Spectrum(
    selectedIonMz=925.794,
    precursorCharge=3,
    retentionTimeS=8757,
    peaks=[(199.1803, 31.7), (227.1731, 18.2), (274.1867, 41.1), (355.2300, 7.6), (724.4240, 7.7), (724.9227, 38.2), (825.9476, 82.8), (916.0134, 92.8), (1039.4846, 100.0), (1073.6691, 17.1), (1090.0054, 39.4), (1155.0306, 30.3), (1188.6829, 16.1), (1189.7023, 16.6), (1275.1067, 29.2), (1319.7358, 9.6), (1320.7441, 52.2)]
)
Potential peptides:
1. IIAGLETPDQGNIVFHGEDVSGHDVR | about even
Assigned peaks: 1039.48 [y(19) 2+], 274.19 [y(2)], 1090.01 [y(20) 2+], 199.18 [a(2)], 1275.11 [y(24) 2+], 227.17 [b(2)], 355.23 [b(4)]

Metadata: The biological material was derived from Pseudomonas putida KT2440. Peptides were generated by digestion with trypsin. The mass spectrometer used for acquisition was LTQ Orbitrap XL.